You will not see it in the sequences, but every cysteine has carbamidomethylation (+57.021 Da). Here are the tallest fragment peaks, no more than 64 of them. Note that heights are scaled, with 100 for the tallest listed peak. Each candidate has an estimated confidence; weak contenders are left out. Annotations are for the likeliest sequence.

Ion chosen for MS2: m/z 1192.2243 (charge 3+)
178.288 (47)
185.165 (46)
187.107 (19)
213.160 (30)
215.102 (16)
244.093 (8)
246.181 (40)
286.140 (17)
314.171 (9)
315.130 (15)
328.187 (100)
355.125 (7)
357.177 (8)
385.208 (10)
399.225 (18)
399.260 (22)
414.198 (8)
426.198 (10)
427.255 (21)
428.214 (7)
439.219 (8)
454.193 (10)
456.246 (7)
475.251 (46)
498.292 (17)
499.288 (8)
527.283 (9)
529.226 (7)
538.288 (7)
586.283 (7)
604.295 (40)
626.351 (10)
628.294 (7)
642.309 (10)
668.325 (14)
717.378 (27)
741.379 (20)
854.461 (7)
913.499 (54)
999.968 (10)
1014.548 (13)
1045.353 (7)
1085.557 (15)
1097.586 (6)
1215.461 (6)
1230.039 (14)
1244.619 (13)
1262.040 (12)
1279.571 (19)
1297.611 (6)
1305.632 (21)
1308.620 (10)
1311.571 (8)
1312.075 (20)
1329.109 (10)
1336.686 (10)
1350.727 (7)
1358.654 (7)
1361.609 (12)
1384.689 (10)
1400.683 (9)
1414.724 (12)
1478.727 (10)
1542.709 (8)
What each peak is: {"y(2) +VK": 246.181, "y(5) +GGD": 475.251, "y(6) +E": 604.295, "y(7) +I": 717.378, "y(9) +PV": 913.499, "y(10) +T": 1014.548, "y(12) +M[Oxidation]M[Oxidation]": 1308.620, "y(14) +GI": 1478.727, "y(23)^2": 1262.040, "y(24)^2 +V": 1311.571, "b(2) +LV": 213.160, "b(3) +D": 328.187, "b(4) +V": 427.255, "b(5) +A": 498.292, "b(6) +Q": 626.351, "b(7) +D": 741.379, "b(8) +L": 854.461, "y(6)-H2O": 586.283, "y(11)-CH4SO": 1097.586, "y(12)-CH4SO": 1244.619, "y(14)-CH4SO": 1414.724, "y(23)-CH4SO^2": 1230.039, "y(24)-CH4SO^2": 1279.571, "a(2)": 185.165, "a(4)": 399.260, "VD-CO internal": 187.107, "VD internal": 215.102, "QD internal": 244.093, "DVA internal": 286.140, "VDV internal": 314.171, "AQD internal": 315.130, "QDL internal": 357.177, "VDVA internal": 385.208, "VIEG internal": 399.225, "DVAQ internal": 414.198, "AQDL internal": 428.214, "QDLV internal": 456.246, "y(24)^2+i": 1312.075}
Peptide: LVDVAQDLVVTEDDCGTHEGIM[Oxidation]M[Oxidation]TPVIEGGDVK - 0.99
Formula: C149H244N38O57S3 | Calculated monoisotopic mass: 3573.6525 Da | Mass error: -0.4 ppm | Bond coverage: 17 of 32 | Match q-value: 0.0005 | Observed mass: 3573.651 Da | Order not fixed by the main ion series: L1-V2, T11-E19, G20-I21, P25-V26, G29-D31, V32-K33

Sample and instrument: Biological source: Escherichia coli. The sample: run type: fraction series; strain: K12; material: affinity pull-down eluate from cell lysate; genotype: SPA-tagged yacL; treatment: anti-FLAG pull-down, bait YacL; extract: sulfo-SDA crosslinked tryptic peptides, peptide size exclusion fraction; fraction: SEC fraction 06. The proteins were cleaved with trypsin. Instrument | Orbitrap Fusion Lumos.